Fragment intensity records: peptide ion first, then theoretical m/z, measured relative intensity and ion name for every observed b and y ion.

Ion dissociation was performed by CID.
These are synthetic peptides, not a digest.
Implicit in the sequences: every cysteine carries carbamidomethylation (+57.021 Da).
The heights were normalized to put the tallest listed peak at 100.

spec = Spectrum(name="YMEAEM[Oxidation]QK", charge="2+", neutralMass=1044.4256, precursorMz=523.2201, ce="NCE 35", MZ=[147.113,275.171,276.128,295.111,311.647,376.168,422.207,424.154,441.688,495.191,551.249,622.286,624.233,751.329,771.269,882.370,899.327], rel_int=[1,1,1,27,1,1,6,12,5,6,10,29,3,100,1,5,3], label=["y1","y2","y4 2+","b2","y5 2+","y6 2+","y3","b3","y7 2+","b4","y4","y5","b5","y6","b6","y7","b7"])

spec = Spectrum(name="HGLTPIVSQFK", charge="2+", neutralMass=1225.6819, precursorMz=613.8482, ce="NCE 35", MZ=[195.088,253.640,294.181,304.674,308.172,310.182,359.716,361.216,403.232,409.219,422.240,460.266,467.261,506.272,509.272,516.808,540.795,545.319,608.340,619.356,718.425,721.424,805.457,818.477,919.525,933.515,1032.609,1080.584,1089.630], rel_int=[20,1,9,1,15,1,3,1,2,28,2,1,1,3,21,1,4,1,5,7,16,2,3,100,64,13,48,11,58], label=["b2","b5 2+","y2","y5 2+","b3","b6 2+","b7 2+","y6 2+","b8 2+","b4","y3","y8 2+","b9 2+","b5","y4","y9 2+","b10 2+","y10 2+","y5","b6","b7","y6","b8","y7","y8","b9","y9","b10","y10"])

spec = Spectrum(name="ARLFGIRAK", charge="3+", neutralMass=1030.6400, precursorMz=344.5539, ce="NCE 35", MZ=[147.113,171.118,218.150,228.146,244.171,244.653,272.682,273.163,341.230,346.216,374.251,402.758,407.756,443.275,480.809,487.335,488.298,544.357,545.319,658.404,691.425,804.509,814.505], rel_int=[18,4,8,61,13,13,39,39,1,1,55,16,100,54,11,27,34,83,82,4,5,1,1], label=["y1","b3 2+","y2","b2","y4 2+","b4 2+","y5 2+","b5 2+","b3","y6 2+","y3","y7 2+","b7 2+","b8 2+","y8 2+","y4","b4","y5","b5","b6","y6","y7","b7"])

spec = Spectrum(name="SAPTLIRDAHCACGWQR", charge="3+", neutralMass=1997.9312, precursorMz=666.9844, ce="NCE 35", MZ=[245.132,256.129,303.178,353.658,357.177,370.227,389.177,463.259,469.192,470.261,489.257,531.788,537.721,546.278,573.240,611.803,647.322,706.309,708.804,727.337,739.446,755.848,765.346,777.346,821.888,848.888,854.473,912.917,920.938,925.510,937.377,956.457,1062.569,1074.436,1145.473,1222.600,1260.500], rel_int=[1,1,2,1,1,1,5,1,8,3,2,11,11,7,62,16,11,15,7,4,1,1,29,18,22,3,47,6,100,8,34,1,3,1,1,1,1], label=["y3 2+","b3","y2","y5 2+","b4","b7 2+","y6 2+","b9 2+","y7 2+","b5","y3","b10 2+","y8 2+","y4","y9 2+","b11 2+","b12 2+","y5","y11 2+","b13 2+","b7","b14 2+","y12 2+","y6","y13 2+","b15 2+","b8","b16 2+","y15 2+","b9","y7","y16 2+","b10","y8","y9","b11","y10"])

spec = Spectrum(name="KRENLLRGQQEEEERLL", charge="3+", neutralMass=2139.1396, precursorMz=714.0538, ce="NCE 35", MZ=[245.186,285.203,321.190,330.190,394.711,401.287,414.246,455.783,459.232,484.293,523.262,528.289,530.330,548.323,587.291,612.352,615.802,641.373,659.372,676.873,741.395,750.394,754.457,788.415,805.916,806.936,863.958,870.437,910.558,917.457,928.479,948.488,967.580,1006.530,1045.516,1095.638,1173.575,1223.697,1230.596,1352.739,1386.697,1481.782,1499.781,1739.867], rel_int=[1,3,1,1,1,10,2,8,1,3,1,2,33,4,1,11,1,3,14,100,23,5,3,12,73,14,17,34,2,8,34,1,1,2,3,1,1,1,7,1,1,1,1,1], label=["y2","b2","b5 2+","y5 2+","y6 2+","y3","b3","b7 2+","y7 2+","b8 2+","y8 2+","b4","y4","b9 2+","y9 2+","b10 2+","y10 2+","b5","y5","b11 2+","b12 2+","y12 2+","b6","y6","b13 2+","y13 2+","y14 2+","b14 2+","b7","y7","y15 2+","b15 2+","b8","y16 2+","y8","b9","y9","b10","y10","b11","y11","b12","y12","b14"])

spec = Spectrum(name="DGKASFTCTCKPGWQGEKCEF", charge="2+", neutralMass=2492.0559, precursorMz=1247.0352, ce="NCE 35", MZ=[372.188,455.159,459.220,583.254,606.288,619.269,628.774,677.300,683.316,707.336,712.297,763.332,769.319,862.880,867.367,891.390,897.377,944.395,955.912,968.414,1017.929,1019.959,1061.445,1083.456,1096.964,1099.974,1128.445,1140.478,1161.011,1164.496,1189.522,1237.531,1256.540,1353.593,1365.626,1410.614,1525.656,1596.693,1626.704,1724.752,1781.773,1786.735,1887.782,1910.816], rel_int=[1,2,1,5,4,1,1,1,1,4,2,1,10,1,3,1,2,2,4,3,3,12,11,5,14,6,4,3,6,25,100,26,14,1,7,2,6,7,8,9,1,7,9,7], label=["b4","y3","b5","y4","b6","y10 2+","b11 2+","b12 2+","y11 2+","b7","y5","y12 2+","y6","b15 2+","b8","b16 2+","y7","y15 2+","b17 2+","b9","y16 2+","b18 2+","y17 2+","y8","y18 2+","b19 2+","b10","y9","y19 2+","b20 2+","y20 2+","y10","b11","b12","y11","b13","y12","b14","y13","b15","b16","y14","y15","b17"])

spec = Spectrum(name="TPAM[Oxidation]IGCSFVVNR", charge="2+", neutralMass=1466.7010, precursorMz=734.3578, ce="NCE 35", MZ=[270.145,289.162,361.203,388.230,417.180,441.219,487.299,526.271,530.264,587.286,599.789,634.367,635.308,683.834,721.399,747.316,834.348,881.430,938.451,981.417,1051.535,1080.485,1179.554,1198.571,1269.608,1293.597,1366.661], rel_int=[5,10,1,20,15,1,15,2,17,3,3,10,12,31,15,2,1,22,100,5,44,11,9,14,10,4,1], label=["b3","y2","y6 2+","y3","b4","y7 2+","y4","y9 2+","b5","b6","y10 2+","y5","y11 2+","y12 2+","y6","b7","b8","y7","y8","b9","y9","b10","b11","y10","y11","b12","y12"])

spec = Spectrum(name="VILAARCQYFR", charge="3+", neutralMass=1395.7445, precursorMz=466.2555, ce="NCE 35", MZ=[175.119,213.160,243.129,307.158,312.713,322.187,326.244,387.174,392.729,397.281,456.758,468.318,485.251,500.743,536.261,538.289,611.824,613.309,649.345,773.340,784.450,912.508,1000.478,1075.572], rel_int=[1,100,1,1,1,1,18,1,2,9,12,1,2,34,91,2,1,1,17,1,1,1,1,1], label=["y1","b2","y3 2+","y4 2+","b6 2+","y2","b3","y5 2+","b7 2+","b4","b8 2+","b5","y3","y7 2+","y8 2+","b9 2+","b10 2+","y4","y10 2+","y5","b7","b8","y7","b9"])

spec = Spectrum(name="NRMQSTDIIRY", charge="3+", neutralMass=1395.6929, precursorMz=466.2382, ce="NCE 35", MZ=[136.079,182.081,226.137,265.629,271.151,282.679,309.145,338.182,340.192,359.669,390.716,402.192,417.182,434.232,451.266,473.724,498.261,530.250,530.266,564.350,608.317,617.282,641.832,679.377,718.330,780.425,833.357,867.457,946.441], rel_int=[1,14,1,8,6,16,7,18,11,21,21,5,61,12,100,46,2,30,30,48,69,11,3,56,8,6,16,4,1], label=["b2 2+","y1","y3 2+","b4 2+","b2","y4 2+","b5 2+","y2","y5 2+","b6 2+","y6 2+","b3","b7 2+","y7 2+","y3","b8 2+","y8 2+","b4","b9 2+","y4","b10 2+","b5","y10 2+","y5","b6","y6","b7","y7","b8"])

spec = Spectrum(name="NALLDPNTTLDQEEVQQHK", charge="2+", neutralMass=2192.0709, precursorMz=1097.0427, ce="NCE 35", MZ=[412.230,412.255,527.282,540.289,570.768,624.335,627.310,639.357,677.833,728.357,738.378,768.400,785.379,833.905,839.426,891.419,897.442,940.473,947.961,1004.503,1023.990,1025.501,1040.021,1053.557,1140.528,1168.584,1253.612,1296.643,1354.660,1425.686,1455.707,1554.728,1569.750,1653.797,1666.803,1781.830,1781.855,1894.914,1909.914], rel_int=[3,3,6,4,1,2,1,5,1,1,1,5,1,100,2,14,5,3,10,11,2,18,4,4,16,6,10,1,10,2,6,2,2,3,50,12,12,3,1], label=["y3","b4","b5","y4","y9 2+","b6","y10 2+","y5","y11 2+","y12 2+","b7","y6","y13 2+","y14 2+","b8","y15 2+","y7","b9","y16 2+","y17 2+","b18 2+","y8","y18 2+","b10","y9","b11","y10","b12","y11","b13","y12","b14","y13","b15","y14","y15","b16","y16","b17"])

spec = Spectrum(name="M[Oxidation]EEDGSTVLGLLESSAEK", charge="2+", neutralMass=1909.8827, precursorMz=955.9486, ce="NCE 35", MZ=[276.155,277.085,347.193,406.128,434.225,467.248,521.155,521.257,573.324,578.176,650.299,665.208,667.364,695.875,753.388,763.383,766.256,817.910,865.324,876.467,882.431,933.489,978.408,1035.430,1046.573,1145.641,1148.514,1246.689,1261.598,1333.721,1390.641,1390.742,1477.673,1505.769,1564.705,1634.812,1635.742,1763.854,1764.784], rel_int=[1,1,2,5,4,1,20,20,1,3,24,4,1,1,1,44,4,2,17,14,1,100,12,3,91,25,12,24,10,9,27,27,3,14,2,7,2,1,5], label=["y2","b2","y3","b3","y4","y9 2+","b4","y5","y11 2+","b5","y6","b6","y13 2+","y14 2+","y15 2+","y7","b7","y16 2+","b8","y8","y17 2+","y9","b9","b10","y10","y11","b11","y12","b12","y13","b13","y14","b14","y15","b15","y16","b16","y17","b17"])

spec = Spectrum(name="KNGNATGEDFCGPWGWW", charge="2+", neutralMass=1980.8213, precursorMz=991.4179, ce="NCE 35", MZ=[300.167,391.176,414.210,444.196,448.198,485.247,517.731,586.294,626.257,634.277,643.316,674.783,731.330,772.358,788.352,796.333,887.385,889.373,948.382,1034.454,1095.451,1194.484,1210.477,1251.506,1339.520,1348.559,1396.542,1497.589,1534.638,1568.626,1591.659,1682.669,1739.691,1777.739,1853.734], rel_int=[1,4,4,1,3,8,5,10,5,4,7,8,20,23,44,16,29,100,38,18,14,35,13,18,4,8,16,12,22,8,12,1,9,2,1], label=["b3","y2","b4","b9 2+","y3","b5","b10 2+","b6","b12 2+","y4","b7","b13 2+","y5","b8","y6","b15 2+","b9","b16 2+","y7","b10","y8","b11","y9","b12","y10","b13","y11","y12","b14","y13","b15","y14","y15","b16","y16"])

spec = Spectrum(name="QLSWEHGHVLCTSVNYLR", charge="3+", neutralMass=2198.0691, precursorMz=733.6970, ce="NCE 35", MZ=[226.137,242.150,283.158,288.203,329.182,332.692,376.208,391.185,451.266,488.225,506.748,515.261,537.759,563.290,565.309,594.301,612.824,644.304,664.378,674.317,709.864,724.841,751.410,768.357,778.394,781.363,838.384,842.915,852.457,935.954,956.444,975.443,979.471,1012.488,1074.512,1125.572,1187.596,1224.641,1347.626,1361.699,1418.721], rel_int=[1,2,2,5,1,1,2,2,7,5,13,18,15,11,34,11,10,6,29,19,35,100,41,2,50,4,2,12,52,12,3,4,92,81,3,43,2,12,1,1,1], label=["y3 2+","b2","y4 2+","y2","b3","y5 2+","y6 2+","b6 2+","y3","b8 2+","y8 2+","b4","b9 2+","y9 2+","y4","b10 2+","y10 2+","b5","y5","b11 2+","y12 2+","b12 2+","y6","b13 2+","y13 2+","b6","b7","y14 2+","y7","y15 2+","b16 2+","b8","y16 2+","y8","b9","y9","b10","y10","b11","y11","y12"])

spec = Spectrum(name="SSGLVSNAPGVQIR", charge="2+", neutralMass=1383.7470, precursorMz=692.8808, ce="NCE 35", MZ=[232.093,288.203,345.177,416.262,444.245,471.262,515.330,520.796,531.277,572.352,577.338,605.849,645.320,669.404,716.357,740.441,813.410,854.484,870.432,941.516,969.500,1040.585,1097.559,1153.669,1210.643,1210.690], rel_int=[2,4,7,35,15,1,3,3,4,4,3,4,6,100,26,22,2,16,1,64,17,18,5,1,4,4], label=["b3","y2","b4","y3","b5","y9 2+","y4","y10 2+","b6","y5","y11 2+","y12 2+","b7","y6","b8","y7","b9","y8","b10","y9","b11","y10","b12","y11","b13","y12"])